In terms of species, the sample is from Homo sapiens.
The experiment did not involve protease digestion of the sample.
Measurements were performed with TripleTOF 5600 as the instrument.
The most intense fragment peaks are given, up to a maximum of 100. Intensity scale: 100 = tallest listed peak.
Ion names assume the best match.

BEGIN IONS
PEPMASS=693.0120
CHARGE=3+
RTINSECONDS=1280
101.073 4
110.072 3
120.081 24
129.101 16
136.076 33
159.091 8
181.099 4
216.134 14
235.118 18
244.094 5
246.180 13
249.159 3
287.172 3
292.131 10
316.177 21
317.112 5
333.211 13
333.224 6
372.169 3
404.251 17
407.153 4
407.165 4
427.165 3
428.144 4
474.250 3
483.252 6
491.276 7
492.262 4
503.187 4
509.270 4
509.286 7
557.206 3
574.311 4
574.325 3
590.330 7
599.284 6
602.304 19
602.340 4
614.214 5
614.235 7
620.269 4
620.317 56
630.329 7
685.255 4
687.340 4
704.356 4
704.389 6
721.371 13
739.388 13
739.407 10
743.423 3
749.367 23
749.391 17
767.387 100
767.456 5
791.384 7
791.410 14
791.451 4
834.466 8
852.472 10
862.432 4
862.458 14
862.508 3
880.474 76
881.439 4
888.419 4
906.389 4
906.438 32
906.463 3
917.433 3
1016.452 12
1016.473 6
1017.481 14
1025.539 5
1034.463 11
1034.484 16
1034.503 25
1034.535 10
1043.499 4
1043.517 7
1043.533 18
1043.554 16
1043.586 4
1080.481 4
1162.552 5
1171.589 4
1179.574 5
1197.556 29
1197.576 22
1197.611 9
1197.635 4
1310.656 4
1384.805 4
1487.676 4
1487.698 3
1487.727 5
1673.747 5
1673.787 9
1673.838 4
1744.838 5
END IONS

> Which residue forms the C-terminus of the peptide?
Valine, i.e. V.

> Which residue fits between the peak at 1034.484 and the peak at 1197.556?
The two peaks differ by 163.072; this matches tyrosine (Y), residue mass 163.063.

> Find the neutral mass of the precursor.
2076.014 Da, where the mass equals 3 times (m/z − 1.00728).

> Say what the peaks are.
110.072  immonium H
120.081  immonium F
136.076  immonium Y
159.091  immonium W
216.134  internal SK
235.118  b2
244.094  internal QD
246.180  y2
287.172  internal ASK
292.131  internal YQ
316.177  b3-18
317.112  internal DSN
333.211  y3
372.169  internal NWA
404.251  y4
474.250  b5-18
492.262  b5
503.187  internal DSNW
590.330  y5
599.284  y10^2
602.304  b6-18
620.317  b6
630.329  internal PVTGQF
687.340  b12^2
739.388  a7
749.367  b7-18
767.387  b7
791.410  y7
852.472  a8
862.458  b8-18
880.474  b8
888.419  y8-18
906.438  y8
1016.473  y9-18
1017.481  y9-17
1025.539  b9-18
1034.484  y9
1043.533  b9
1171.589  b10
1197.556  y10
1310.656  y11
1487.698  b13
1673.787  b14
1744.838  b15

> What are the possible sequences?
HPVTGQFLYQDSNWASKV, probability 0.99

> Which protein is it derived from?
Transferrin receptor protein 1 (TFRC, P02786), residues 515 to 532.

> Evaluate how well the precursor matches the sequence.
Theoretical m/z 693.0094; mass error +3.7 ppm.